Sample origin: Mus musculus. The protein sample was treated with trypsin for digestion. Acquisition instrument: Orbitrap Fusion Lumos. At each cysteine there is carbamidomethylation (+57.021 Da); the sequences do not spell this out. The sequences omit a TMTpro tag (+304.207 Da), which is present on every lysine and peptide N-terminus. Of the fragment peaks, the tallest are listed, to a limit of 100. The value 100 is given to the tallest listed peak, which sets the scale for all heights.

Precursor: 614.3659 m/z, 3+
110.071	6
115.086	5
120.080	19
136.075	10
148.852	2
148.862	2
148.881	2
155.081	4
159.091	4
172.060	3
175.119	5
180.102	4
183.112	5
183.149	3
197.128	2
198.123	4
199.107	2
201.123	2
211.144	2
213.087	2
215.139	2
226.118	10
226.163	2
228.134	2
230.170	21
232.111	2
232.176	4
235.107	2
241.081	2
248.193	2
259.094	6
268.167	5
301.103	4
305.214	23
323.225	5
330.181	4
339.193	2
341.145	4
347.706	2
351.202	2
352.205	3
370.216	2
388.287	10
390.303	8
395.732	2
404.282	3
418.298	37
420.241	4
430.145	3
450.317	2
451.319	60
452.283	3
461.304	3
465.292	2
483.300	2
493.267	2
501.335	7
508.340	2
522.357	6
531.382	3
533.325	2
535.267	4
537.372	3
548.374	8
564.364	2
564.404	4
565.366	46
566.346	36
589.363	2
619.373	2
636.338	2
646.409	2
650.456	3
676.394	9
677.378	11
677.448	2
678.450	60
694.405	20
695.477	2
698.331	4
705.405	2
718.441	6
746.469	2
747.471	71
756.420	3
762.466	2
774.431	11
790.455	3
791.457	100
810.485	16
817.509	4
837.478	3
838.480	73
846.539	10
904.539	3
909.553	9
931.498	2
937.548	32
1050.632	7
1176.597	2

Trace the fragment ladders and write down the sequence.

Precursor record: m/z 614.3659 | charge 3+ | neutral mass 1840.076 Da.

y series | from C-terminus | start H2O + H+ (19.018):
y1 451.319: +432.301 = K(+304.21)
y2 566.346: +115.027 = D
y3 694.405: +128.059 = Q
y4 791.457: +97.052 = P
y5 904.539: +113.082 = L/I
From the end of the y ladder to the whole peptide (MH+): 936.54 = residues left unassigned

For the b series, read from the N-terminus and start from a proton (1.007):
b1 418.298: +417.291 = L/I with the terminal +304.21
b2 565.366: +147.068 = F
b3 678.450: +113.084 = L/I
b4 838.480: +160.030 = C(+57.02)
b5 937.548: +99.068 = V
b6 1050.632: +113.084 = L/I

The matched sequence, LFLCVLPQDK, has a theoretical mass of 1840.078 Da. The masses do not tell L from I, so that choice is not read from the ladders.

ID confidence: confident
Ions assigned: 120.080 (imm F) | 183.149 (int(LP-CO)) | 198.123 (int(PQ-CO)) | 211.144 (int(LP)) | 226.118 (int(PQ)) | 226.163 (y1++) | 305.214 (intact tag) | 339.193 (y3-NH3++) | 341.145 (int(PQD)) | 347.706 (y3++) | 390.303 (a1) | 418.298 (b1) | 451.319 (y1) | 537.372 (a2) | 565.366 (b2) | 566.346 (y2) | 650.456 (a3) | 676.394 (y3-H2O) | 677.378 (y3-NH3) | 678.450 (b3) | 694.405 (y3) | 774.431 (y4-NH3) | 791.457 (y4) | 810.485 (a4) | 838.480 (b4) | 904.539 (y5) | 909.553 (a5) | 937.548 (b5) | 1050.632 (b6)